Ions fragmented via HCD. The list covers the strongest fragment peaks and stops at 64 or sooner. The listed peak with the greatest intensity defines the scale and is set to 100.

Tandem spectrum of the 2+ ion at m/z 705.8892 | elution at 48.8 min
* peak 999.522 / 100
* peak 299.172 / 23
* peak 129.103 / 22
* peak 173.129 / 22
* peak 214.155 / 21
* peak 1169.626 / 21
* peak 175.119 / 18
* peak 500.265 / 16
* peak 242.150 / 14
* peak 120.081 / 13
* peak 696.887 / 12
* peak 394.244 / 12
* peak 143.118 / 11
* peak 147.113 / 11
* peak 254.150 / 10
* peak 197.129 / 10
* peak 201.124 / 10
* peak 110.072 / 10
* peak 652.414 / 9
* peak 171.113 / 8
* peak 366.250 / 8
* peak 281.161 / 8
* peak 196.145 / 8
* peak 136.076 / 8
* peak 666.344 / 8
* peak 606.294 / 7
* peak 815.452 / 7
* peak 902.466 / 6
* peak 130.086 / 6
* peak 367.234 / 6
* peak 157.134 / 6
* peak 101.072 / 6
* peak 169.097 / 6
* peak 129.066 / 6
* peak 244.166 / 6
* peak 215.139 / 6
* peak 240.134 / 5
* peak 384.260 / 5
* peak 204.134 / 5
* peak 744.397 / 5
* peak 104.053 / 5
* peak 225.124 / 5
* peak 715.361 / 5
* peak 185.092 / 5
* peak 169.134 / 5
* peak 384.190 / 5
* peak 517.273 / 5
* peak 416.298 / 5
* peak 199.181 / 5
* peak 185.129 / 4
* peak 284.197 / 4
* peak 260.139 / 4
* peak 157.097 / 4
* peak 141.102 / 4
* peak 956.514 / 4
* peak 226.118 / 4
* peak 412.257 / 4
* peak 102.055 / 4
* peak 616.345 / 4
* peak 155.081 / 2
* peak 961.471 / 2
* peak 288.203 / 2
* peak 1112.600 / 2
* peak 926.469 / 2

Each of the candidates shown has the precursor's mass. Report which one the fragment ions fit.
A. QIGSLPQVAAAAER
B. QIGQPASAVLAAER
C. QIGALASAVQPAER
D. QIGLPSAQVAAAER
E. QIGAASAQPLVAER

Option D: QIGLPSAQVAAAER. The b and y ions that match come to 7 for A, 5 for B, 5 for C, 12 for D and 5 for E.

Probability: 0.99
Annotated peaks: 175.12: y1 | 517.27: y5 | 616.35: y6 | 744.40: y7 | 902.47: y9 | 999.52: y10 | 500.27: y10++ | 1112.60: y11 | 1169.63: y12 | 242.15: b2 | 299.17: b3 | 412.26: b4 | 225.12: b2-NH3 | 281.16: b3-H2O | 394.24: b4-H2O | 101.07: a1 | 214.16: a2 | 384.26: a4 | 696.89: parent-H2O++ | 143.12: int. IG-CO | 157.10: int. PS-CO | 171.11: int. IG | 185.09: int. PS | 284.20: int. IGL | 384.19: int. PSAQ | 102.06: immonium E